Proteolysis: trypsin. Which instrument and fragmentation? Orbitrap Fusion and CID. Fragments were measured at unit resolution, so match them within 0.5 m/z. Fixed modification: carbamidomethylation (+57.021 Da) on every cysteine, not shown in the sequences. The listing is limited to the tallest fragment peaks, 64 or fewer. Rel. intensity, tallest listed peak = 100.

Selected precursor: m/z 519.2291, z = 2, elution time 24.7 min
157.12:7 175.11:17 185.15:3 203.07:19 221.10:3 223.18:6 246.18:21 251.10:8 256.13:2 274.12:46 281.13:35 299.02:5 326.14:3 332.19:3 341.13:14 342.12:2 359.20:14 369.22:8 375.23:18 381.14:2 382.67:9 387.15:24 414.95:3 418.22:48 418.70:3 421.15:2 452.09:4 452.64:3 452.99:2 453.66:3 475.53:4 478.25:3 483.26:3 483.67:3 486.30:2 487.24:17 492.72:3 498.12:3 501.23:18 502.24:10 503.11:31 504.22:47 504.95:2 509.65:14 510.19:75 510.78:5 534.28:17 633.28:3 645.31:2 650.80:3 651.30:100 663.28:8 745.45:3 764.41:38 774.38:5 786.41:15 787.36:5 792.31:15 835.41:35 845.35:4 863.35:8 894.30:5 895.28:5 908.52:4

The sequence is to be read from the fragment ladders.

Precursor m/z 519.2291, charge 2+, neutral mass 1036.444 Da.

y ions read from the C-terminal end; the starting point is water plus a proton (19.018):
y2 246.18: +227.16 = a gap that fits A + R, or K/Q + V, or L/I + N (order open)
y3 375.23: +129.05 = E
y4 504.22: +128.99 = E
y5 651.30: +147.08 = tentatively F, or M(+15.99)
y6 764.41: +113.11 = L/I
y7 835.41: +71.00 = A
From the final y ion to the full peptide (MH+): 202.04 = a gap that fits A + M, or D + S, or T + T (order open)

b series, read from the N-terminus, beginning at a proton (1.007):
b2 203.07: +202.06 = a gap that fits A + M, or D + S, or T + T (order open)
b3 274.12: +71.05 = A
b4 387.15: +113.03 = L/I
b5 534.28: +147.13 = tentatively F, or M(+15.99)
b6 663.28: +129.00 = E
b7 792.31: +129.03 = E
b8 863.35: +71.04 = A
What is left from the last b ion to MH+ less water: 156.09 = R

The steps fix [202.06]AL[147.13]EEAR, where a mass stands for residues that they leave open. I and L are not distinguished.

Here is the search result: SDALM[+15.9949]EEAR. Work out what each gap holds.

202.06 Da is SD, whose residues add up to 202.059.
147.13 Da is M[+15.9949], whose residues add up to 147.035.
The peptide's calculated mass is 1036.450 Da.

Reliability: 99%
Peak identities:
- 651.30: y5
- 510.19: p-18^2+
- 418.22: y7^2+
- 504.22: y4
- 274.12: b3
- 764.41: y6
- 835.41: y7
- 387.15: b4
- 246.18: y2
- 203.07: b2
- 375.23: y3
- 175.11: y1 or a2
- 487.24: y4-17
- 534.28: b5
- 792.31: b7
- 359.20: a4
- 382.67: y6^2+
- 369.22: b4-18
- 663.28: b6
- 863.35: b8
- 157.12: y1-18
- 774.38: b7-18
- 845.35: b8-18
- 326.14: y5^2+
- 185.15: b2-18
- 633.28: y5-18
- 256.13: b3-18
- 486.30: y4-18
- 645.31: b6-18